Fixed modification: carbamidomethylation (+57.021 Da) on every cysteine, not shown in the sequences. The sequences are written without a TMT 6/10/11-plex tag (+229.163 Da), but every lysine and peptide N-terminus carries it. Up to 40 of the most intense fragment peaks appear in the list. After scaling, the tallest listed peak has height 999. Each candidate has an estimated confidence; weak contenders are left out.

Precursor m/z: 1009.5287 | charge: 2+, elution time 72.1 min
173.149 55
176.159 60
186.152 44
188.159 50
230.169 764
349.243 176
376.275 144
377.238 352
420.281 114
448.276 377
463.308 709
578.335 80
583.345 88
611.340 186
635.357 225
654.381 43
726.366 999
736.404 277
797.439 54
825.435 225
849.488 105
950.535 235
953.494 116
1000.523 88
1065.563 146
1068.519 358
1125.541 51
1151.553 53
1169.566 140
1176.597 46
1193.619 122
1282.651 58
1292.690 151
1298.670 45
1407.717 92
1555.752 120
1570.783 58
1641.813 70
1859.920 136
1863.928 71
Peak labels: intact tag 230.169; a1 349.243; y1 376.275; b1 377.238; a2 420.281; b2 448.276; y2 463.308; y3 578.335; a3 583.345; b3 611.340; y4 635.357; b4 726.366; y5 736.404; a5 797.439; b5 825.435; y6 849.488; y7 950.535; b6 953.494; p-H2O^2 1000.523; y8 1065.563; b7 1068.519; b8-H2O 1151.553; b8 1169.566; y9-NH3 1176.597; y9 1193.619; b9 1282.651; y10 1292.690; y11 1407.717; b12 1555.752; y12 1570.783; y13 1641.813
Candidate peptides: {"FAYDVQDTLTGDSK": "almost certain"}
Modifications: only the fixed ones
Molecular formula: C84[13C]8H142N18[15N]2O30
Protein: Cuticular protein 64Ad (Cpr64Ad, Q9VZF9)
Position in protein: 148-161
Observed mass: 2017.043 Da

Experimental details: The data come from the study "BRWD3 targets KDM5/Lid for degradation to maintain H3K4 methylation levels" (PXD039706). Sample species: Drosophila melanogaster. The sample: material: embryos; time: 18-24 h after egg laying; extract: anti-HA immunoprecipitation; mixed conditions: BRWD3-HA IP and Oregon-R control IP, 3 replicates each. Protease: trypsin. Fragmentation: HCD; instrument: Orbitrap Fusion.